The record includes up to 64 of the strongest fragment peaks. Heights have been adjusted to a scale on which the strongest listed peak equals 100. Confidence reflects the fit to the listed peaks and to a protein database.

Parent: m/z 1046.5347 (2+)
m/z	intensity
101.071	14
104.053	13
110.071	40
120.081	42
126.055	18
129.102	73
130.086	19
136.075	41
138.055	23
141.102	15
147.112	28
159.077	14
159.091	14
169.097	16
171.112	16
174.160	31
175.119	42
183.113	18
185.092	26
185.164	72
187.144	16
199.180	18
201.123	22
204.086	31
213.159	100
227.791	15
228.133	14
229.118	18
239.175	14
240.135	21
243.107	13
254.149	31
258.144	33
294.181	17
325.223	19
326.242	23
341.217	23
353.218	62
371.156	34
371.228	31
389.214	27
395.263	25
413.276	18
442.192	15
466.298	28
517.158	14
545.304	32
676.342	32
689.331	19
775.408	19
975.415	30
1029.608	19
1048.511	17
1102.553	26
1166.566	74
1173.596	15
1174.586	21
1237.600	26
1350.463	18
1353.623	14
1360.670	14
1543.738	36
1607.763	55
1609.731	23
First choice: VIISAPSADAPM[+15.9949]FVMGVNQK with an M+1 precursor [secure, 98%]
Modified residues: oxidation on M12
Molecular formula: C92H151N23O28S2
Calculated mass: 2090.0540 Da
Backbone bonds with an ion: 11 of 19
Protein: Glyceraldehyde-3-phosphate dehydrogenase (A0A6C0SMU3)
Position in protein: 180-199
Observed mass: 2091.055 Da (M+1 peak)
Order taken from the database: V1-I2, P6-D9, P11-F13, G16-V17, N18-Q19
Labelled peaks: b2 at 213.159 | y10 at 1166.566 | y1-H2O at 129.102 | a2 at 185.164 | y15 at 1607.763 | Imm-F at 120.081 | PSAD internal at 371.156 | y2-NH3 at 258.144 | y5 at 545.304 | y6 at 676.342 | y1 at 147.112 | b5-H2O at 466.298 | y3 at 389.214 | y11 at 1237.600 | b4-H2O at 395.263 | b3 at 326.242 | y1-NH3 at 130.086 | y7 at 775.408 | b4 at 413.276 | PSADA internal at 442.192 | Imm-Q at 101.071 | Imm-M at 104.053

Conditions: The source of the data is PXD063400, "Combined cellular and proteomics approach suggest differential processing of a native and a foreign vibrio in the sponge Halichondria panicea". Material from Halichondria panicea was analysed. The study compares how cells of the sponge Halichondria panicea respond to a native Vibrio isolate (Hal 281, from the sponge) and a foreign Vibrio isolate (NJ 1, from Nematostella vectensis). Whole sponges were incubated with either isolate or without added bacteria (seawater control) for 30 or 60 min, with 4 individuals per group. Dissociated sponge cell fractions were then analysed by label-free proteomics. Experimental condition: material: dissociated sponge cells. Cleavage enzyme: trypsin. Fragmentation by HCD; spectra measured on Q Exactive Plus.